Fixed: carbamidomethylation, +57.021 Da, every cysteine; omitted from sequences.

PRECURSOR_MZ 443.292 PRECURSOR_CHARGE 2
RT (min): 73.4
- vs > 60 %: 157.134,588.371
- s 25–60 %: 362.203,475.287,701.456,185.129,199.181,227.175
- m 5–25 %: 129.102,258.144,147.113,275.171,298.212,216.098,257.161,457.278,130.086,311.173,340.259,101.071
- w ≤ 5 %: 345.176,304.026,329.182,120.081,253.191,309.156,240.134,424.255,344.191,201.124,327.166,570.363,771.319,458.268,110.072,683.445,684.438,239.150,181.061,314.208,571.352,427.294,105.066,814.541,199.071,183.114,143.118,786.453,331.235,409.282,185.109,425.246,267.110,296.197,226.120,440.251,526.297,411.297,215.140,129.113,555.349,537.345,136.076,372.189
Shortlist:
1. ALILLSQK (0.99)
Mods: none
Chemical formula: C41H76N10O11
Calculated monoisotopic mass: 884.5695 Da
Bond coverage: 7 of 7
Taxon: Helicobacter cinaedi
Fragment assignments: 101.07 -> Q immonium | 129.10 -> y1-H2O | 130.09 -> y1-NH3 | 147.11 -> y1 | 157.13 -> a2 | 183.11 -> int(LS-H2O) | 185.13 -> b2 | 199.18 -> int(LI-CO) | 201.12 -> int(LS) | 216.10 -> int(SQ) | 227.18 -> int(LI) | 257.16 -> y2-H2O | 258.14 -> y2-NH3 | 275.17 -> y2 | 296.20 -> int(LLS-H2O) | 298.21 -> b3 | 311.17 -> int(LSQ-H2O) | 314.21 -> int(LLS) | 329.18 -> int(LSQ) | 340.26 -> int(LIL) | 344.19 -> y3-H2O | 345.18 -> y3-NH3 | 362.20 -> y3 | 411.30 -> b4 | 427.29 -> int(ILLS) | 457.28 -> y4-H2O | 475.29 -> y4 | 570.36 -> y5-H2O | 588.37 -> y5 | 683.45 -> y6-H2O | 701.46 -> y6 | 814.54 -> y7

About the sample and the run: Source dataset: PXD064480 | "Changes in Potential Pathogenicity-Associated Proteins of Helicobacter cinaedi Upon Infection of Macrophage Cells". The origin of the sample is Helicobacter cinaedi CCUG 18818 = ATCC BAA-847. Sample conditions: strain: ATCC BAA-847. The proteins had been digested by trypsin. The instrument used was Q Exactive HF.